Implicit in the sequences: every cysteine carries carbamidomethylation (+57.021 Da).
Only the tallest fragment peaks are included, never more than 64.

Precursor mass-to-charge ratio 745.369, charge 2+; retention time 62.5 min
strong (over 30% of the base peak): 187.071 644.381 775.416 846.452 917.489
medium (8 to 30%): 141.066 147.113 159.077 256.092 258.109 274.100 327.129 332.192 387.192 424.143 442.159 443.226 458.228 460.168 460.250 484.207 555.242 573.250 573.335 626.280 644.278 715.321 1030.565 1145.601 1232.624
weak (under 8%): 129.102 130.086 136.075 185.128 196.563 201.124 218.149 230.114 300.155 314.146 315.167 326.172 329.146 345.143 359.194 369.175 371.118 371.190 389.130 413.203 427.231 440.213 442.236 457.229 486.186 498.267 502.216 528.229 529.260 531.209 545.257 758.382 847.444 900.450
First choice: ADASDLAAMALQNAK
Match confidence: 99%
Mods: none
Formula: C61H104N18O23S
Backbone bonds with an ion: 13 of 14
Neutral mass: 1488.723 Da
Residues whose order the peaks leave open: A1-D2
Fragment matches: y(9) = 917.489, y(8) = 846.452, y(7) = 775.416, y(6) = 644.381, b(2) = 187.071, y(5) = 573.335, y(3) = 332.192, y(10) = 1030.565, y(4) = 460.250, y(11) = 1145.601, b(3) = 258.109, b(5) = 460.168, b(5)-H2O = 442.159, y(4)-NH3 = 443.226, y(12) = 1232.624, b(6) = 573.250, a(2) = 159.077, b(6)-H2O = 555.242, b(7)-H2O = 626.280, y(1) = 147.113, b(7) = 644.278, b(4)-H2O = 327.129, b(8) = 715.321, DLA internal = 300.155, y(3)-NH3 = 315.167, LA internal = 185.128, DASD internal = 389.130, y(2) = 218.149, a(6) = 545.257, y(1)-H2O = 129.102, DLAA internal = 371.190, b(4) = 345.143, y(9)-NH3 = 900.450, y(1)-NH3 = 130.086, QNA internal = 314.146, y(2)-NH3 = 201.124, a(3) = 230.114, ALQN internal = 427.231, y(7)-NH3 = 758.382

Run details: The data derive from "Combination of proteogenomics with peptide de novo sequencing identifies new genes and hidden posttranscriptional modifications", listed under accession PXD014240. Organism: Sordaria macrospora. Recorded for this sample: strain: R19027 (wild type); genotype: wild type; genome: PRJNA391581; material: mycelium; time: 7 days; medium: BMM liquid medium; method: trypsin digestion, pH 8. Proteins were proteolysed with trypsin.